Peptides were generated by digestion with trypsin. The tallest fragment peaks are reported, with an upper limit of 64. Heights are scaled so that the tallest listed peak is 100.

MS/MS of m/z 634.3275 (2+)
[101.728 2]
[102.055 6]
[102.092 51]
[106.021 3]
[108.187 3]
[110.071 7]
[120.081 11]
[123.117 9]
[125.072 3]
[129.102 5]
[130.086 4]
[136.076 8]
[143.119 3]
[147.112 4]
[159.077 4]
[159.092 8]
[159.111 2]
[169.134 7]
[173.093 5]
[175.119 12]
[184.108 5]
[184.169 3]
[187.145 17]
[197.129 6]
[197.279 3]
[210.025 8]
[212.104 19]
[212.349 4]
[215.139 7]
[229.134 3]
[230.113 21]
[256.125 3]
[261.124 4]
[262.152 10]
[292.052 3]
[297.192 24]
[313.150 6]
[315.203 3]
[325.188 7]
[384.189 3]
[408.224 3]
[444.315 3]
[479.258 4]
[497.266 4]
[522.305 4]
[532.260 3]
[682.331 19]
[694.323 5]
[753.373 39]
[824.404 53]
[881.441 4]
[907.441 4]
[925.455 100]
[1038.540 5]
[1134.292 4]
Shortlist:
* AGTITAAC(+57.02)FLSR (near certain)
Modifications: carbamidomethylation on C8 | Residues the ladder does not order: A1-T3, F9-L10
Assignments: 175.119 is y1; 262.152 is y2; 522.305 is y4; 682.331 is y5; 753.373 is y6; 824.404 is y7; 925.455 is y8; 1038.540 is y9; 230.113 is b3; 907.441 is y8-H2O; 212.104 is b3-H2O; 325.188 is b4-H2O; 497.266 is b6-H2O; 159.077 is internal GT; 173.093 is internal TA; 187.145 is internal TI-CO; 197.129 is internal TI-H2O; 215.139 is internal TI; 120.081 is immonium F